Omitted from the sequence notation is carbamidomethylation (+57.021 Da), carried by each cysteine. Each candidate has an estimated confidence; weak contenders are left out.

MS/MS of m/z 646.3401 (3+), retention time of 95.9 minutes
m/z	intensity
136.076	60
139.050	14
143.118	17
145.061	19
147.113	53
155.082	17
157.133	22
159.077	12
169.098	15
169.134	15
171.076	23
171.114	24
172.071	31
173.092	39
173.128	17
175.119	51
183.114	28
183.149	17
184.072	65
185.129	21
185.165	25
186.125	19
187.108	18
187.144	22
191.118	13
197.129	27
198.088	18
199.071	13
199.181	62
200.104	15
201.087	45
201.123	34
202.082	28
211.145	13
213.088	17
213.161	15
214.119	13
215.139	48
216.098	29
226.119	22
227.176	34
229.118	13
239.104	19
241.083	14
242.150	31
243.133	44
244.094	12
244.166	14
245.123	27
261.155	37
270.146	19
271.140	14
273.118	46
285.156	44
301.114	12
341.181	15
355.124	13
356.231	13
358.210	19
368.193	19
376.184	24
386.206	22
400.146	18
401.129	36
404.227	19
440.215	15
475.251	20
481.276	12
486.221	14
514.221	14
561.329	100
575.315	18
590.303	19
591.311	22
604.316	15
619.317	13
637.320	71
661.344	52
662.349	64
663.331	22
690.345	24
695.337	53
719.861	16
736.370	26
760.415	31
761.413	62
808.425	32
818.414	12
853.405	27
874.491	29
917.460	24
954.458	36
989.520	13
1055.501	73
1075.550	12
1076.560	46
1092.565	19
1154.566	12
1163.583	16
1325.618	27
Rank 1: GSGALILGNVTTYDENGKK
Match probability: 99%
Chemical formula: C83H137N23O30; Matched intensity: 27%; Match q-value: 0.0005; From protein: MaoC-like domain-containing protein (maoc-1, Q19058); Residues: 110-128; Neutral mass: 1935.998 Da; Residues whose order the peaks leave open: G1-S2, G8-N9, E15-K18
Ion assignments: 1055.501: y9+, 184.072: b3-H2O+, 136.076: Imm-Y, 147.113: y1+, 273.118: b4+, 285.156: internal LGN, 954.458: y8+, 242.150: internal GAL, 202.082: b3+, 245.123: a4+, 853.405: y7+, 1325.618: y12+, 690.345: y6+, 386.206: b5+, 663.331: y12++, 145.061: b2+, 368.193: b5-H2O+, 358.210: a5+, 575.315: y5+, 719.861: y13++, 271.140: internal GNV, 481.276: b6-H2O+, 301.114: internal ENG, 1154.566: y10+
Further peaks fit a co-eluting peptide: QSSDIVAWASAR (2+, m/z 645.83): 175.119: y1+, 216.098: b2+, 404.227: y4+, 590.303: y5+, 661.344: y6+, 760.415: y7+, 1075.550: y10+

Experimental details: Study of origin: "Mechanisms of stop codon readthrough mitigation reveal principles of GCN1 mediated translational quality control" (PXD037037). Organisms in this study: Caenorhabditis elegans and Homo sapiens. Protease for the digest: trypsin. Fragmentation was carried out by HCD, with Q Exactive HF as the instrument.